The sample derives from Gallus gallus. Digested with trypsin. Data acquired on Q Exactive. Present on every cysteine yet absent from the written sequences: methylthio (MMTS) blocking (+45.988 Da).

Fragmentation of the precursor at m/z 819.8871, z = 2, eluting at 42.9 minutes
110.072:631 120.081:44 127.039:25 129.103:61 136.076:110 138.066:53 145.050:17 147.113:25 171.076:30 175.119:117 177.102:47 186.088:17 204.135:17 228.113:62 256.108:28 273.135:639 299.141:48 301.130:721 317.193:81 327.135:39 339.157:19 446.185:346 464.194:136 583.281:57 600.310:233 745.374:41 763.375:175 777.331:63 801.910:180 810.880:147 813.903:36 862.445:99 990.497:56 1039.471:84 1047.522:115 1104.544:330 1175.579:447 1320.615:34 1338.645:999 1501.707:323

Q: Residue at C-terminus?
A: Arginine [R].

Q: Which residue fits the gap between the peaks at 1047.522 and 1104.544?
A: Spacing 57.022 -> glycine (G), residue mass 57.021.

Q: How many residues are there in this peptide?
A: 15 residues long.

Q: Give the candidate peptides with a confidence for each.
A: HYYAGGQVYPGEAAR
Estimated confidence: very high, 99%

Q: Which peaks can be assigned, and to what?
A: 175.12 (y1 +R), 317.19 (y3 +AA), 600.31 (y6 +PGE), 763.38 (y7 +Y), 862.45 (y8 +V), 990.50 (y9 +Q), 1047.52 (y10 +G), 1104.54 (y11 +G), 1175.58 (y12 +A), 1338.65 (y13 +Y), 1501.71 (y14 +Y), 301.13 (b2 +HY), 464.19 (b3 +Y), 777.33 (b7), 1039.47 (b9 +VY), 583.28 (y6-NH3), 446.19 (b3-H2O), 273.14 (a2), 810.88 (p-H2O(2+)), 186.09 (GQ internal), 299.14 (YY-CO internal), 327.14 (YY internal), 110.07 (imm. H), 136.08 (imm. Y)

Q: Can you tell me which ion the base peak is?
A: mz=1338.645; ion=y13; description=the last 13 residues (YAGGQVYPGEAAR), charge 1+